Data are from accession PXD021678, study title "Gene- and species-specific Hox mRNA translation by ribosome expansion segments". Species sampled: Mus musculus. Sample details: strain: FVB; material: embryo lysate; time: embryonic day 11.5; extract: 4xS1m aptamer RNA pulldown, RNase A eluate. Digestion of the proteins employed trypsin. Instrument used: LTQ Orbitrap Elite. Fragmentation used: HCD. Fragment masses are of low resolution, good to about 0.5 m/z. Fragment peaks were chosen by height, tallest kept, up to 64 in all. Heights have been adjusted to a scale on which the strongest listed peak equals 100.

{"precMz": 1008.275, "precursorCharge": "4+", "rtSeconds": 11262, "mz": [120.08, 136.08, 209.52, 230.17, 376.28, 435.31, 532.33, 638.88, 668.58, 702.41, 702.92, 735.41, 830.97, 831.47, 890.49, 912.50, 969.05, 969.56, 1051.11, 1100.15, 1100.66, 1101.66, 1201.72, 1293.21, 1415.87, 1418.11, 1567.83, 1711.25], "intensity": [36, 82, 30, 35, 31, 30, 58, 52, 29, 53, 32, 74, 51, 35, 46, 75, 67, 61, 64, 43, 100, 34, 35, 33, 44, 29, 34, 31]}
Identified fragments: y7 (890.49), y9 +PL (1100.66), y10 +T (1201.72), y11+++ +T (435.31), y12 +L (1415.87), y27++ (1711.25), b8++ (702.41), b10++ +PC[Carbamidomethyl] (830.97), b11++ +Y (912.50), b12++ +L (969.05), b14++ +YV (1100.15), b5++ or y4-NH3 (532.33), immonium F (120.08), immonium Y (136.08), y9 iso1 (1101.66)
First choice: [TMT6plex]-ESYPK[TMT6plex]PDQPC[Carbamidomethyl]YLYVIGM[Oxidation]VLTTPLPDELNFR [90%]
Explained intensity: 59%
Protein match: Endoribonuclease Dicer (Dicer1, Q8R418)
Protein's organism: Mus musculus
Stretches of unproven order: E1-Y3, P4-Q8, P9-C10, Y13-V14, I15-V18, P22-L23, P24-R30